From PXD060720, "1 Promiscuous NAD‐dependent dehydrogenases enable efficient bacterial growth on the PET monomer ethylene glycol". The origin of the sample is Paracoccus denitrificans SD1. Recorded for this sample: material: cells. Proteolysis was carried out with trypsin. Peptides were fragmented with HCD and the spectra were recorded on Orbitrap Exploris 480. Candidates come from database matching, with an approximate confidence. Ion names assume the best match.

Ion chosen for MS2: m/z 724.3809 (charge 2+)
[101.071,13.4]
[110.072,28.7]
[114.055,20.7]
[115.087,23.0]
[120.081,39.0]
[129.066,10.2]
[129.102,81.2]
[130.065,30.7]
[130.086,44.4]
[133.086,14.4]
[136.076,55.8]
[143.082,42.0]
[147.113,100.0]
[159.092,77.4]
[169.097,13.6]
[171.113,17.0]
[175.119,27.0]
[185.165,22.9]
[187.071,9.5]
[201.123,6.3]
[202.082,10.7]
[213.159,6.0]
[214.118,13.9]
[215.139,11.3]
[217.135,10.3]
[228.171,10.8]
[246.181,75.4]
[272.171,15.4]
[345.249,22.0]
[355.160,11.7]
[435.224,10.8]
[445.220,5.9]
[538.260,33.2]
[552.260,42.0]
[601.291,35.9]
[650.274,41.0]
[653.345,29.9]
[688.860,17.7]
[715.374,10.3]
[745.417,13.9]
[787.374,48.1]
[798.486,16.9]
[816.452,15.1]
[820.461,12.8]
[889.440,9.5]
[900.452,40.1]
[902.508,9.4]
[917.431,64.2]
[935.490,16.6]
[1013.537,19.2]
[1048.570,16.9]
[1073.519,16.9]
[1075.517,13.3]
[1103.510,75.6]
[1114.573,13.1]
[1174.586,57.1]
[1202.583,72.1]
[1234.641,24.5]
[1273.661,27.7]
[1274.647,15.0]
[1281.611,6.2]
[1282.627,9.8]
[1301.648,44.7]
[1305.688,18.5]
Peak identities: 147.113 = y1 +K, 601.291 = y6, 787.374 = y7 +W, 900.452 = y8 +L, 1013.537 = y9 +L, 1114.573 = y10 +T, 171.113 = b2 +LG, 435.224 = b4 +YT, 1301.648 = b12, 129.102 = y1-H2O, 130.086 = y1-NH3, 1273.661 = a12, 715.374 = prec-H2O(2+), 136.076 = immonium Y, 159.092 = immonium W
Best hit: LGYTLLWGENGPK
Match probability: 99%
Competing matches: none found
Precursor error: -2.4 ppm
Backbone bonds with an ion: 7 of 12
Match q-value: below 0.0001
Source protein: Activator of Hsp90 ATPase 1 family protein (Pden_1216, A1B1C7)
Organism: Paracoccus denitrificans